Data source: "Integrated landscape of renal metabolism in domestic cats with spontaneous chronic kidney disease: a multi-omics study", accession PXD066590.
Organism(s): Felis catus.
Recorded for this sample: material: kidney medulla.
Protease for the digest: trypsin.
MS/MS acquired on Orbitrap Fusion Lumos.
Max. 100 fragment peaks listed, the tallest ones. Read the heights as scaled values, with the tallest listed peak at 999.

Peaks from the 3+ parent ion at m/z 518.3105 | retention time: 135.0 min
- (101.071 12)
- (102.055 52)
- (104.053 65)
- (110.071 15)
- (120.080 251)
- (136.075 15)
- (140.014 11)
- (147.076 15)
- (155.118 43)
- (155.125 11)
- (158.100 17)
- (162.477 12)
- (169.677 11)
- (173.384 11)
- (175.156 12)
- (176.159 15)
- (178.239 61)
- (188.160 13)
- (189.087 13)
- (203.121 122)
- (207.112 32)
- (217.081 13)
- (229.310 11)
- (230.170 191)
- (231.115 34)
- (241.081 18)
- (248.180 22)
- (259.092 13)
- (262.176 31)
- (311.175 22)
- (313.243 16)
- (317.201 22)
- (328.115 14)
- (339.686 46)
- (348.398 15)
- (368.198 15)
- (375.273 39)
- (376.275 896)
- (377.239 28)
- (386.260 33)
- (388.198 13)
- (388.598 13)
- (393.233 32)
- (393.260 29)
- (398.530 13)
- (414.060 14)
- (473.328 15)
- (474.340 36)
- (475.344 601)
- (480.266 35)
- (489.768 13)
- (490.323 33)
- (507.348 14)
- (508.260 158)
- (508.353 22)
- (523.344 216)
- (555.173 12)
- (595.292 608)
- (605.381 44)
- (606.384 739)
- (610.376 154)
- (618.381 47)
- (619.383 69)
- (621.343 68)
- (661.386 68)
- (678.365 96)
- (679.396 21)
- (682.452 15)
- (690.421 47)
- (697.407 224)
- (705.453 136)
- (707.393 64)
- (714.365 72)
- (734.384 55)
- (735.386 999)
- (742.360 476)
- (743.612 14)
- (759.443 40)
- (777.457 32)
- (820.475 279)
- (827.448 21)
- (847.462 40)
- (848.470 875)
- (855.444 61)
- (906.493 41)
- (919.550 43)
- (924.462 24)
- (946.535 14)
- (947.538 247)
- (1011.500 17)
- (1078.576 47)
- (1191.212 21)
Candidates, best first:
* (tmt)-YDLGGLVMVK(tmt) (99%)
Chemical formula: C66[13C]8H123N13[15N]2O18S
Precursor error: -0.2 ppm
Bond coverage: 9 of 9
Organism: Felis catus
Peaks accounted for:
* 735.386 = b5
* 376.275 = y1
* 848.470 = b6
* 606.384 = y3
* 475.344 = y2
* 820.475 = a6
* 947.538 = b7
* 230.170 = whole tag
* 508.260 = b2
* 705.453 = y4
* 203.121 = internal-VM-CO
* 678.365 = b4
* 621.343 = b3
* 104.053 = Imm-M
* 707.393 = a5
* 1078.576 = b8
* 919.550 = a7
* 480.266 = a2
* 231.115 = internal-VM
* 393.233 = b1
* 136.075 = Imm-Y